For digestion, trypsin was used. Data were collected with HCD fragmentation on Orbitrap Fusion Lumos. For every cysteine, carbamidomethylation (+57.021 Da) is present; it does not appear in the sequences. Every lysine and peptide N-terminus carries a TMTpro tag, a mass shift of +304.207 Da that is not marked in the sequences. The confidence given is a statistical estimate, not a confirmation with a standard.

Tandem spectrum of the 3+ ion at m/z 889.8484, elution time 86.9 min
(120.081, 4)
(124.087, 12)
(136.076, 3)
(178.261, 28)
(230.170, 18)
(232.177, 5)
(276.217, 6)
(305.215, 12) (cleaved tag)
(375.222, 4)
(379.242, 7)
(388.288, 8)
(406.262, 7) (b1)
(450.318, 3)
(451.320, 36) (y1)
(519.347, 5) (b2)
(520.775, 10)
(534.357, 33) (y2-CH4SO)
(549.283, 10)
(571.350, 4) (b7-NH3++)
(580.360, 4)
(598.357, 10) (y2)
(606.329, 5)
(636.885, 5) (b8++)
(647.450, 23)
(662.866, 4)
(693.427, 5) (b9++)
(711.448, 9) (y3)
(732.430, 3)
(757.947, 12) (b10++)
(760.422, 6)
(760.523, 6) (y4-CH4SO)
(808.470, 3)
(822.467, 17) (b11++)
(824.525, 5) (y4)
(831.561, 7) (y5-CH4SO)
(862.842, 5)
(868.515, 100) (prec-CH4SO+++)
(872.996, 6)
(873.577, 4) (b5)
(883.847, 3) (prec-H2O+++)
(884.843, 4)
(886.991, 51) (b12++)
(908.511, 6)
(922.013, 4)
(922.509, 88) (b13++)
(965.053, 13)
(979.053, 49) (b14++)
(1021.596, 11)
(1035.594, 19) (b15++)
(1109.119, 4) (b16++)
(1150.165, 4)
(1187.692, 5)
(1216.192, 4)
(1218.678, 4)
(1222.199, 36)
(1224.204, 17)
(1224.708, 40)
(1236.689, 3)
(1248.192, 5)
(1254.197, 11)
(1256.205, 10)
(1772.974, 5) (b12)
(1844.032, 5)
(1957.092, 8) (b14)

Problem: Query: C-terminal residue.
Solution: Lysine, K.

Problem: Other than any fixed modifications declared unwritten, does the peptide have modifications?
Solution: Yes. The peptide carries the following: oxidation on M16.

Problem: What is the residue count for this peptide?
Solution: It has 17 residues.

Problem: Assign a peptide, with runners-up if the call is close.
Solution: TLQILRENLEEEAIIM(ox)K
Match confidence: 0.99

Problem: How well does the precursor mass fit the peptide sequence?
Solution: Compared with the calculated m/z (889.8464), the error amounts to +2.2 ppm.

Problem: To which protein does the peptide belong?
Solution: NADH dehydrogenase [ubiquinone] 1 alpha subcomplex subunit 13 (Ndufa13, Q9ERS2), residues 83 to 99.

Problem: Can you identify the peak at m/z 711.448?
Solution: m/z 711.448: y3, the last 3 residues (IMK), charge 1+.